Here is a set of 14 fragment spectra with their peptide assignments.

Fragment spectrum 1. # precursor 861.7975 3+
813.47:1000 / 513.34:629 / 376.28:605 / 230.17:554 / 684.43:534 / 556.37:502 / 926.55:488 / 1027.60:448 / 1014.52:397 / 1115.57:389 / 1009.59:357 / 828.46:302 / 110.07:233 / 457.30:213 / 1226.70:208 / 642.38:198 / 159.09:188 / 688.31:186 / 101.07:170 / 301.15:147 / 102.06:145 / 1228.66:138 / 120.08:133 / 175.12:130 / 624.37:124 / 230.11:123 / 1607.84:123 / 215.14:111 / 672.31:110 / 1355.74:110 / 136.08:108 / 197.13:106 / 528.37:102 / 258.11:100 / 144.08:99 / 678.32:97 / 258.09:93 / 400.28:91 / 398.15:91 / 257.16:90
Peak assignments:
376.28  y1
513.34  y2
642.38  y3
828.46  y4
1014.52  y6
1115.57  y7
1228.66  y8
400.28  b2
457.30  b3
556.37  b4
684.43  b5
813.47  b6
926.55  b7
1027.60  b8
1226.70  b10
1355.74  b11
624.37  y3-H2O
1009.59  b8-H2O
528.37  a4
197.13  int. LT-H2O
215.14  int. LT
230.11  int. TQ
258.11  int. QE
301.15  int. TQA
101.07  Imm-Q
102.06  Imm-E
110.07  Imm-H
159.09  Imm-W
230.17  tag ion
Leading candidate: (tmt)-GLGVQELTQAELTGEWEHK(tmt) [secure, 99%]
Share of listed intensity explained: 87%

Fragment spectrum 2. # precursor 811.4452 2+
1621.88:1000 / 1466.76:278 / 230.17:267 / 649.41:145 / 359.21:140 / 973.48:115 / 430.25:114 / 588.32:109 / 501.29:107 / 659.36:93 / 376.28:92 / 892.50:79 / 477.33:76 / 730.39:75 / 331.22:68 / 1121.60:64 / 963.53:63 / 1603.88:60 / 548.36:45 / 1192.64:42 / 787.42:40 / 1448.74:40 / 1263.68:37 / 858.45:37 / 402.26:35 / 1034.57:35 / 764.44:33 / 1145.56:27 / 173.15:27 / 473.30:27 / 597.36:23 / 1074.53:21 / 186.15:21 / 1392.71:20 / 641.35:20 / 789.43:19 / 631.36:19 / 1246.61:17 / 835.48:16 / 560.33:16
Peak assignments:
376.28  y1
477.33  y2
548.36  y3
649.41  y4
764.44  y5
835.48  y6
892.50  y7
963.53  y8
1034.57  y9
1121.60  y10
1192.64  y11
1263.68  y12
359.21  b1
430.25  b2
501.29  b3
588.32  b4
659.36  b5
730.39  b6
787.42  b7
858.45  b8
973.48  b9
1074.53  b10
1145.56  b11
1246.61  b12
641.35  b5-H2O
331.22  a1
402.26  a2
473.30  a3
560.33  a4
631.36  a5
1621.88  prec
230.17  tag ion
Leading candidate: (tmt)-EAASAAGADTATK(tmt) [secure, 99%]
Share of listed intensity explained: 86%

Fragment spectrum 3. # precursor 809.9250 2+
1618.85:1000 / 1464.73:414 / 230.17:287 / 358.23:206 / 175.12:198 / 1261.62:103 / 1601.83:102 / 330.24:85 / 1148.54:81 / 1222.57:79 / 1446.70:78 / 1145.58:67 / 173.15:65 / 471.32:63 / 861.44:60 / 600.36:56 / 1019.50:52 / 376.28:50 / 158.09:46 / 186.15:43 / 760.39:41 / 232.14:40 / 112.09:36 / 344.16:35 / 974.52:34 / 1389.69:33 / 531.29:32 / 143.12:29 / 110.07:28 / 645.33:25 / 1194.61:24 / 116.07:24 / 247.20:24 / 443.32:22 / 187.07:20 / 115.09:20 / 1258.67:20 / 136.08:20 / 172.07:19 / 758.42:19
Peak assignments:
175.12  y1
531.29  y5
645.33  y6
758.42  y7
1019.50  y9
1148.54  y10
1261.62  y11
358.23  b1
471.32  b2
600.36  b3
760.39  b4
861.44  b5
974.52  b6
1145.58  b8
1258.67  b9
158.09  y1-NH3
344.16  y3-NH3
330.24  a1
443.32  a2
1618.85  prec
112.09  Imm-R-NH3
230.17  tag ion
Leading candidate: (tmt)-QIEC(cam)TINGLGER [secure, 99%]
Share of listed intensity explained: 70%

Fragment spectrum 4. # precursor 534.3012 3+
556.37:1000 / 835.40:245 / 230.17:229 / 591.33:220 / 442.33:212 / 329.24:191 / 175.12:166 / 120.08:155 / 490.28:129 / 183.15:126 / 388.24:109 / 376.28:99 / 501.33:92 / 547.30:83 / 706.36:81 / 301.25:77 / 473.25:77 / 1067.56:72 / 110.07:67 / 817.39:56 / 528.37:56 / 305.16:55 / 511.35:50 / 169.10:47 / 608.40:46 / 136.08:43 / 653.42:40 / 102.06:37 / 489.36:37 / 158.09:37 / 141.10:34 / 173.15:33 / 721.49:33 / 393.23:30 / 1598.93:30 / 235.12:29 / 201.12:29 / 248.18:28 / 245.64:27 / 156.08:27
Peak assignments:
175.12  y1
393.23  y3
490.28  y4
245.64  y4^2+
591.33  y5
706.36  y6
835.40  y7
329.24  b1
442.33  b2
556.37  b3
653.42  b4
158.09  y1-NH3
305.16  y2-NH3
473.25  y4-NH3
817.39  y7-H2O
301.25  a1
528.37  a3
141.10  int. PA-CO
169.10  int. PA
102.06  Imm-E
120.08  Imm-F
230.17  tag ion
Leading candidate: (tmt)-VINPIEDTPAFR [secure, 99%]
Share of listed intensity explained: 76%

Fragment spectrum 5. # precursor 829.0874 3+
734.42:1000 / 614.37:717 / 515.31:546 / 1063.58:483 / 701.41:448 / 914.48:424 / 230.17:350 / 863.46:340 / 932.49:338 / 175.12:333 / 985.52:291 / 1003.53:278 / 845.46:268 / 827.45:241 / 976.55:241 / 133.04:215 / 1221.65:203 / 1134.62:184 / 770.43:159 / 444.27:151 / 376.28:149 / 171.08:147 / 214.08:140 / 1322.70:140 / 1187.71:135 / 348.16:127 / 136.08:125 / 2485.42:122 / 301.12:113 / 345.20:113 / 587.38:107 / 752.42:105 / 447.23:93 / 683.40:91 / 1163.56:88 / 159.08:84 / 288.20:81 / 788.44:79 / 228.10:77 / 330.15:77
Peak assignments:
175.12  y1
288.20  y2
734.42  y6
863.46  y7
976.55  y8
1063.58  y9
1134.62  y10
1221.65  y11
1322.70  y12
345.20  b1
444.27  b2
515.31  b3
614.37  b4
701.41  b5
788.44  b6
845.46  b7
932.49  b8
1003.53  b9
1163.56  b10
683.40  b5-H2O
770.43  b6-H2O
827.45  b7-H2O
914.48  b8-H2O
985.52  b9-H2O
159.08  int. SA
330.15  int. PSY-H2O
348.16  int. PSY
447.23  int. PSYV
133.04  Imm-C(cam)
136.08  Imm-Y
230.17  tag ion
Leading candidate: (tmt)-DVAVSSGSAC(cam)TSASLEPSYVLR [secure, 99%]
Share of listed intensity explained: 88%

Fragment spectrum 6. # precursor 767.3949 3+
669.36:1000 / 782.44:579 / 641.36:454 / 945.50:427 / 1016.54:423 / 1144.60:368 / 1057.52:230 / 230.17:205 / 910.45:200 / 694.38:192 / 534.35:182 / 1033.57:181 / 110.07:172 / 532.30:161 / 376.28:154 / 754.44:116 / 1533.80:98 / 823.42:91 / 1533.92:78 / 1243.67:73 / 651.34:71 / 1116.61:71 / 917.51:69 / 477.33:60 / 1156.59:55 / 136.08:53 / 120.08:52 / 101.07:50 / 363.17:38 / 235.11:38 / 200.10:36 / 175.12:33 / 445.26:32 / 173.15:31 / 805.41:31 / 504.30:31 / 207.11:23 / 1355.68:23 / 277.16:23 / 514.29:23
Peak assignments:
376.28  y1
477.33  y2
534.35  y3
694.38  y4
823.42  y5
910.45  y6
1057.52  y7
1156.59  y8
1355.68  y10
445.26  b2
532.30  b3
669.36  b4
782.44  b5
945.50  b6
1016.54  b7
1144.60  b8
1243.67  b9
805.41  y5-H2O
514.29  b3-H2O
651.34  b4-H2O
504.30  a3
641.36  a4
754.44  a5
917.51  a6
1116.61  a8
200.10  int. AQ
207.11  int. YA-CO
235.11  int. YA
277.16  int. IY
363.17  int. YAQ
101.07  Imm-Q
110.07  Imm-H
120.08  Imm-F
136.08  Imm-Y
230.17  tag ion
Leading candidate: (tmt)-TNSHIYAQVFSEC(cam)GTK(tmt) [secure, 99%]
Share of listed intensity explained: 93%

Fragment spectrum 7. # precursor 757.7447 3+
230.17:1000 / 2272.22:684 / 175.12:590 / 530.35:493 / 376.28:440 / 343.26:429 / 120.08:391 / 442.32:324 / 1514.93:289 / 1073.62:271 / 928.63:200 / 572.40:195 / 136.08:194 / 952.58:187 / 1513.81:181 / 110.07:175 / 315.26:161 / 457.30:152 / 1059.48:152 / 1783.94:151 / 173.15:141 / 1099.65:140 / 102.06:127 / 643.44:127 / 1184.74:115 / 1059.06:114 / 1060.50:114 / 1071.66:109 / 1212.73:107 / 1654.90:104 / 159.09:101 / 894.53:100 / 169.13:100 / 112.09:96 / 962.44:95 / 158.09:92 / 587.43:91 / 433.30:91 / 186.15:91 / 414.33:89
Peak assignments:
175.12  y1
962.44  y8
343.26  b1
457.30  b2
952.58  b6
1099.65  b7
1212.73  b8
1654.90  b12
1783.94  b13
158.09  y1-NH3
315.26  a1
1071.66  a7
1184.74  a8
102.06  Imm-E
112.09  Imm-R-NH3
120.08  Imm-F
230.17  tag ion
Leading candidate: (tmt)-LNRPLEFLPSEEEIAER [secure, 99%]
Share of listed intensity explained: 46%

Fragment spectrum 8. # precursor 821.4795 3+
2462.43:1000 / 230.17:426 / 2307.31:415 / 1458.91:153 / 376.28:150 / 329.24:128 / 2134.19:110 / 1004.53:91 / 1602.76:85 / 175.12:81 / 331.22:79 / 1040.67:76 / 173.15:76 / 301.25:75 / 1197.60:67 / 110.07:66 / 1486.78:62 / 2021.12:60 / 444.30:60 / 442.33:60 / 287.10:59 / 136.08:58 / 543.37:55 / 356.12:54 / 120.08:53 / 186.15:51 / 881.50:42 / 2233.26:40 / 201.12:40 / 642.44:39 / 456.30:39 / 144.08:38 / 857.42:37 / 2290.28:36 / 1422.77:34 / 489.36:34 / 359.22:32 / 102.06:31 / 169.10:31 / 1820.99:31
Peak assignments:
376.28  y1
489.36  y2
1040.67  y8
1458.91  y11
1820.99  y14
2021.12  y16
2134.19  y17
329.24  b1
442.33  b2
543.37  b3
642.44  b4
1004.53  b7
1422.77  b10
301.25  a1
2462.43  prec
136.08  Imm-Y
230.17  tag ion
Leading candidate: (tmt)-VLTVSC(cam)DVYRPAAIAQLK(tmt) [probable, 90%]
Share of listed intensity explained: 62%

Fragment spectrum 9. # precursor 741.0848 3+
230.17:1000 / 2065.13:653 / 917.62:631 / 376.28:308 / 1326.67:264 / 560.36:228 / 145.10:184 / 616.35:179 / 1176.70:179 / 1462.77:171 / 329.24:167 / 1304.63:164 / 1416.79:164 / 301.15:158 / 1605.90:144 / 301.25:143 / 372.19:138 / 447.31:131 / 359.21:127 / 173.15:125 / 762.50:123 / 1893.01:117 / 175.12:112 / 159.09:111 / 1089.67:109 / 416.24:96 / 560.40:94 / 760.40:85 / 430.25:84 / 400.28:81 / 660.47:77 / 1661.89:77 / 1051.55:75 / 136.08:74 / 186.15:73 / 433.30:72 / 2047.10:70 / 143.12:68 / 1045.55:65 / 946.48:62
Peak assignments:
376.28  y1
560.36  y3
917.62  y4
1089.67  y6
1176.70  y7
1605.90  y11
1893.01  y14
329.24  b1
400.28  b2
616.35  b4
760.40  b6
946.48  b7
1045.55  b8
1304.63  b11
1661.89  b12
301.25  a1
159.09  Imm-W
230.17  tag ion
Leading candidate: (tmt)-VATDGSWVSGDK(tmt)PSK(tmt) [secure, 99%]
Share of listed intensity explained: 55%

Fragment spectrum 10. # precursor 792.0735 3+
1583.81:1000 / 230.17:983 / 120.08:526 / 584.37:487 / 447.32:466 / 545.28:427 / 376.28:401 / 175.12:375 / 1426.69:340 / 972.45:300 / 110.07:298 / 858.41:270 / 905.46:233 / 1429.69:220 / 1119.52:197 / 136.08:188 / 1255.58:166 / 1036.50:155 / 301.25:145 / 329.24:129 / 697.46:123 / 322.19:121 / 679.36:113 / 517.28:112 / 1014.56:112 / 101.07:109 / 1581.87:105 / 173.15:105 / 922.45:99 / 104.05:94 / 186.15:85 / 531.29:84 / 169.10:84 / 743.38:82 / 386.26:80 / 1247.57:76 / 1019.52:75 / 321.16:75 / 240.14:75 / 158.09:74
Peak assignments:
376.28  y1
447.32  y2
584.37  y3
697.46  y4
1014.56  y7
545.28  b3
743.38  b5
858.41  b6
972.45  b7
1119.52  b8
1247.57  b9
517.28  a3
322.19  int. LHA
101.07  Imm-Q
104.05  Imm-M
110.07  Imm-H
120.08  Imm-F
230.17  tag ion
Leading candidate: (tmt)-EGEPTDNFQLGMELHAK(tmt) [secure, 99%]
Share of listed intensity explained: 56%

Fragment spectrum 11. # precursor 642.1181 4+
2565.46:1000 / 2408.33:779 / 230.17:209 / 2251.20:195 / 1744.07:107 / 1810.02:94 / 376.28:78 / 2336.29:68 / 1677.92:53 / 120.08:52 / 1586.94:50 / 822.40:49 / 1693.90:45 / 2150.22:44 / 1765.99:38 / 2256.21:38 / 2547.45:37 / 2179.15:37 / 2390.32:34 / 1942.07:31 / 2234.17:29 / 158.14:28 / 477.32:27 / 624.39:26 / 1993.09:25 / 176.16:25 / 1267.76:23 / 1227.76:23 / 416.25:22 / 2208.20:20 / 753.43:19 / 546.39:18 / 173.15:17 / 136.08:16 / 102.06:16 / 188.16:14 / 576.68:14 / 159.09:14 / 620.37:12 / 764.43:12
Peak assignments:
376.28  y1
477.32  y2
624.39  y3
753.43  y4
620.37  y6^2+
1744.07  y8
2150.22  y12
416.25  b1
822.40  b5
1942.07  b10
2565.46  prec
102.06  Imm-E
120.08  Imm-F
159.09  Imm-W
230.17  tag ion
Leading candidate: (tmt)-WGSFDK(tmt)FK(tmt)EEFTK(tmt) [probable, 90%]
Share of listed intensity explained: 50%

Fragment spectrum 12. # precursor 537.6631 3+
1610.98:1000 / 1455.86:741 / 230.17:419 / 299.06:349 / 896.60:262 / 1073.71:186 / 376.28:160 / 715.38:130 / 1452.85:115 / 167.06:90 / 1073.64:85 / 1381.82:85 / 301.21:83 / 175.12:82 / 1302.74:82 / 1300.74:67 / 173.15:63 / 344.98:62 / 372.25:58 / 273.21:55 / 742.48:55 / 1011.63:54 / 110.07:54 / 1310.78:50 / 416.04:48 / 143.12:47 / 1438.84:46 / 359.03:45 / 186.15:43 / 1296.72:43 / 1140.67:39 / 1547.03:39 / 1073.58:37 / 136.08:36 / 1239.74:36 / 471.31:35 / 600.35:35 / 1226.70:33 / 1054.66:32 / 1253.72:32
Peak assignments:
376.28  y1
896.60  y3
1011.63  y4
1140.67  y5
1239.74  y6
1310.78  y7
301.21  b1
372.25  b2
471.31  b3
600.35  b4
715.38  b5
273.21  a1
1610.98  prec
136.08  Imm-Y
230.17  tag ion
Leading candidate: (tmt)-AAVEDYK(tmt)K(tmt) [secure, 99%]
Share of listed intensity explained: 49%

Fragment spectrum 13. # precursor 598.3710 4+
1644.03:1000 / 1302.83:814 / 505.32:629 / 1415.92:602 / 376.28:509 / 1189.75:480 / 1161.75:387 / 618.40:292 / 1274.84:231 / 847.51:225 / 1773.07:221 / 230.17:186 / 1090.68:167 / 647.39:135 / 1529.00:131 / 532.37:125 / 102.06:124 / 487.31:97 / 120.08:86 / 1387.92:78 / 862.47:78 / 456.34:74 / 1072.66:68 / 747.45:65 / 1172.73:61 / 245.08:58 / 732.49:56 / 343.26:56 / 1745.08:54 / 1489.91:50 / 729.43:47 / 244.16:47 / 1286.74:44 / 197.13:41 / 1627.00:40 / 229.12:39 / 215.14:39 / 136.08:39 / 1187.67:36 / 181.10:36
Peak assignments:
376.28  y1
505.32  y2
618.40  y3
747.45  y4
862.47  y5
1090.68  b5
1189.75  b6
1302.83  b7
1415.92  b8
1529.00  b9
1644.03  b10
1773.07  b11
487.31  y2-H2O
244.16  y2-H2O^2+
729.43  y4-H2O
1072.66  b5-H2O
1172.73  b6-NH3
1627.00  b10-NH3
1161.75  a6
1274.84  a7
1387.92  a8
1745.08  a11
229.12  int. LD
245.08  int. DE
102.06  Imm-E
136.08  Imm-Y
230.17  tag ion
Leading candidate: (tmt)-RK(tmt)PYSVILLDEIEK(tmt) [secure, 99%]
Share of listed intensity explained: 87%

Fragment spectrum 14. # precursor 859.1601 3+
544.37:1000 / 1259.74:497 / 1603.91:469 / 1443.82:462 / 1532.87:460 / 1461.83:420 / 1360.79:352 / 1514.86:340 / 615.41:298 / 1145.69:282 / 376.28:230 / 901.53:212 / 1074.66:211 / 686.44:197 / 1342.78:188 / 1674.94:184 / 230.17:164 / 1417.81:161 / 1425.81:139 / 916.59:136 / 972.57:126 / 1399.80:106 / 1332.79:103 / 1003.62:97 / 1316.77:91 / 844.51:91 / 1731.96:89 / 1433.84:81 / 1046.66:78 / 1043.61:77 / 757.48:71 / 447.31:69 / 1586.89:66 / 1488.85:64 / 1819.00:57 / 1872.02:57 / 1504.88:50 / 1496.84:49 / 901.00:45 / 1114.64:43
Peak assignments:
376.28  y1
447.31  y2
544.37  y3
615.41  y4
686.44  y5
757.48  y6
844.51  y7
901.53  y8
972.57  y9
1043.61  y10
1114.64  y11
916.59  b4
1003.62  b5
1074.66  b6
1145.69  b7
1259.74  b8
1360.79  b9
1461.83  b10
1532.87  b11
1603.91  b12
1674.94  b13
1731.96  b14
1819.00  b15
1342.78  b9-H2O
1443.82  b10-H2O
1514.86  b11-H2O
1586.89  b12-NH3
901.00  b15-H2O^2+
1872.02  b16-H2O
1046.66  a6
1332.79  a9
1433.84  a10
1504.88  a11
230.17  tag ion
Leading candidate: (tmt)-SK(tmt)IESAANTTAAAGSAAAPAK(tmt) [secure, 99%]
Share of listed intensity explained: 92%

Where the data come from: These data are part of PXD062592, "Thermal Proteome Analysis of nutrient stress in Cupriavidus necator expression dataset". The sample is from Cupriavidus necator H16. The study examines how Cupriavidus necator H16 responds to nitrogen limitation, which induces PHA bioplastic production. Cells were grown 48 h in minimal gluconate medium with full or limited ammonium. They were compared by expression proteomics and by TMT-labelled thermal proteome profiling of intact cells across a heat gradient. The protease here was trypsin. Measurements were performed with Q Exactive as the instrument. Note that fragments of known charge are reported as if singly charged.